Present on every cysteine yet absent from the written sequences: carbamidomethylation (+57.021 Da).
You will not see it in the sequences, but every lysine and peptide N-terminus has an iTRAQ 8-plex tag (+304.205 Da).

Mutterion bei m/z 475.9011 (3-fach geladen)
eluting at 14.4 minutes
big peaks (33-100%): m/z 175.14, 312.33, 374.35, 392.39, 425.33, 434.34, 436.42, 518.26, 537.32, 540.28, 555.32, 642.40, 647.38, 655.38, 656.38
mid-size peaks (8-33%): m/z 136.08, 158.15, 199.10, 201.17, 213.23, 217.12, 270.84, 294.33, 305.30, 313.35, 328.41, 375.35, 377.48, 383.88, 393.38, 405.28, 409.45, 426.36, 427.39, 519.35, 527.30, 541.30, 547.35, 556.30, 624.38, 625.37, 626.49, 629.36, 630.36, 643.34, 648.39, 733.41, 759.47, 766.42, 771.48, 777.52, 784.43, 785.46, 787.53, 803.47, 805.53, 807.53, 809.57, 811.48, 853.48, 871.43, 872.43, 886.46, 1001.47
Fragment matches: 655.38 y5; 555.32 b2; 312.33 y2; 392.39 b1; 540.28 y4; 175.14 y1; 425.33 y3; 537.32 b2-H2O; 656.38 y5+i; 436.42 y7^2; 642.40 b3; 624.38 b3-H2O; 784.43 y6; 871.43 y7; 328.41 y5^2; 1001.47 b6; 626.49 b8^2; 556.30 b2+i; 785.46 y6+i; 541.30 y4+i; 771.48 b4; 213.23 y3^2 or y5-H2O^3; 393.38 b1+i; 527.30 a2; 158.15 y1-NH3; 426.36 y3+i; 872.43 y7+i; 643.34 b3+i; 270.84 y4^2; 136.08 imm. Y; 766.42 y6-H2O; 377.48 b4-H2O^2; 853.48 y7-H2O; 625.37 b3-H2O+i; 886.46 b5
Proposed peptides:
- SYSEDDIHR: 0.99
Formula: C53[13C]7H92N17[15N]O22 | Monoisotopic mass: 1424.6839 Da | Error: -1.7 ppm | Matched intensity: 60% | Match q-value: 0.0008 | Neutral mass: 1424.681 Da

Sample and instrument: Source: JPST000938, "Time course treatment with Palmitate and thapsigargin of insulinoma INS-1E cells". The origin of the sample is Rattus rattus. Conditions of this sample: material: INS-1E insulinoma cells; strain: INS-1E. The digesting enzyme was trypsin. Acquired on LTQ Orbitrap Velos with CID. MS2 resolution: low (0.5 m/z tolerance).